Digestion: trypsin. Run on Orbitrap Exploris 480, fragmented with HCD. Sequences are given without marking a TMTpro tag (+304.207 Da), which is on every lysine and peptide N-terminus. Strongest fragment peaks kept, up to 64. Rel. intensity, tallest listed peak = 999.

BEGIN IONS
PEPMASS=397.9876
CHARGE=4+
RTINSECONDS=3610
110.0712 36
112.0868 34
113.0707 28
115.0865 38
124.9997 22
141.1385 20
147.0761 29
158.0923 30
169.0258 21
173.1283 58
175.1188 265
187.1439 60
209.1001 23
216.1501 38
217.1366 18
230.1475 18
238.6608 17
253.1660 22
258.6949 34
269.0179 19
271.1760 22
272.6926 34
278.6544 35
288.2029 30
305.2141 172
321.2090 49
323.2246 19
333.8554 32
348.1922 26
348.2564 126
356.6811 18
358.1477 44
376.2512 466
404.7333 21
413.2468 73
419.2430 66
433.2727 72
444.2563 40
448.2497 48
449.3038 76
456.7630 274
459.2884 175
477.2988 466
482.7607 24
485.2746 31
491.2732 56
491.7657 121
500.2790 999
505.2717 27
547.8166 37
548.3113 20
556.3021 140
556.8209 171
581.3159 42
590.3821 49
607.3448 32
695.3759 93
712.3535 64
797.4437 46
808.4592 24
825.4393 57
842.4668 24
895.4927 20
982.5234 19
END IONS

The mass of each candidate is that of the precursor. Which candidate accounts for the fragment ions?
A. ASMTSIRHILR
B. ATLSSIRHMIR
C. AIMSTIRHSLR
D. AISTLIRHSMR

Pick B, ATLSSIRHMIR.

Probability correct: 0.99
Fragment annotation: 500.28 = y8++, 376.25 = b1, 477.30 = b2, 456.76 = y7++, 175.12 = y1, 459.29 = b2-H2O, 305.21 = whole tag, 556.82 = y9++, 556.30 = y4, 348.26 = a1, 491.77 = y8-NH3++, 695.38 = y5-NH3, 449.30 = a2, 413.25 = y6++, 419.24 = y3, 491.27 = y8-H2O++, 590.38 = b3, 448.25 = y7-NH3++, 444.26 = internal SSIR, 547.82 = y9-H2O++, 110.07 = imm(H), 278.65 = y4++, 112.09 = imm(R-NH3), 333.86 = y8+++, 607.34 = y10++, 288.20 = y2, 158.09 = y1-NH3, 348.19 = y5-NH3++, 808.46 = y6-NH3, 271.18 = y2-NH3, 404.73 = y6-NH3++, 895.49 = y7-NH3, 548.31 = y9-NH3++, 982.52 = y8-NH3